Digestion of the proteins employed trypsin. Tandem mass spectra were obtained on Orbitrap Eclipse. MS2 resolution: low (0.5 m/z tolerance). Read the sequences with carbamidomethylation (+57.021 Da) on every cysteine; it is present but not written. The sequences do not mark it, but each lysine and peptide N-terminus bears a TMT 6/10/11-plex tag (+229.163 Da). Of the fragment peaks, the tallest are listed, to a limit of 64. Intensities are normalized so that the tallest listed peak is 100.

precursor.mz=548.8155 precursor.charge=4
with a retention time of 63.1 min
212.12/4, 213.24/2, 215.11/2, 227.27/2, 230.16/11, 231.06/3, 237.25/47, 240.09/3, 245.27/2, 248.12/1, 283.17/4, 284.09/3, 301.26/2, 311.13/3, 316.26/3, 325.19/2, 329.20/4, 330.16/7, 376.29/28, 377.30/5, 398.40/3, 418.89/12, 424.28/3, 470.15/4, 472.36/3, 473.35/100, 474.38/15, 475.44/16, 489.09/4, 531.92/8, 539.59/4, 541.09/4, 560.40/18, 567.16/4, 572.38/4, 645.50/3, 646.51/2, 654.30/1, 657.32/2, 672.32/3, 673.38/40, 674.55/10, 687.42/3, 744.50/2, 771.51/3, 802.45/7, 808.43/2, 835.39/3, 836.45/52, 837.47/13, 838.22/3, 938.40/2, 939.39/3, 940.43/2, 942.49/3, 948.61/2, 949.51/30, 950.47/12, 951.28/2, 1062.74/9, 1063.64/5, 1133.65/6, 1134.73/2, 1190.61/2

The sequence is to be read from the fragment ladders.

The precursor ion (m/z 548.8155, charge 4+) has a neutral mass of 2191.233 Da.

y ladder (C-terminus first), start = water + proton (19.018):
y1 376.29: +357.27 = K(+229.16)
y2 473.35: +97.06 = P
y3 572.38: +99.03 = V
y4 687.42: +115.04 = D
y5 802.45: +115.03 = D
Going from the last y ion to the whole peptide (MH+): 1389.79 = residues left unassigned

b ions read from the N-terminal end; the starting point is a proton (1.007):
b1 329.20: +328.19 = V with the terminal +229.16
b3 560.40: +231.20 = a gap that could be A + C(+57.02)
b4 673.38: +112.98 = L/I
b5 836.45: +163.07 = Y
b6 949.51: +113.06 = L/I
b7 1062.74: +113.23 = L/I
b8 1133.65: +70.91 = A
b9 1190.61: +56.96 = G

Between the cleavages of b 1190.61 and y 802.45, by the precursor mass: 200.19 = a gap that could be A + E, or L/I + S, or T + V

What the steps support is V<gap 231.20>LYLLAG<gap 200.19>DDVPK; they leave the rest open. Mass does not tell L from I, so L stands for either.

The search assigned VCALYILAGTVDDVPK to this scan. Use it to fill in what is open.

231.20 Da is C[Carbamidomethyl]A, whose residues add up to 231.068.
200.19 Da is TV, whose residues add up to 200.116.
Its calculated mass is 2191.233 Da, and the precursor gives 2191.233.

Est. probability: 99%
Peak labels: 237.25 y2²⁺ | 301.26 a1 | 329.20 b1 | 376.29 y1 | 377.30 y1 isotope | 418.89 b5²⁺ | 473.35 y2 | 474.38 y2 isotope | 475.44 b6²⁺ | 531.92 b7²⁺ | 560.40 b3 | 572.38 y3 | 673.38 b4 | 674.55 b4 isotope | 687.42 y4 | 802.45 y5 | 836.45 b5 | 837.47 b5 isotope | 949.51 b6 | 950.47 b6 isotope | 1062.74 b7 | 1063.64 b7 isotope | 1133.65 b8 | 1134.73 b8 isotope | 1190.61 b9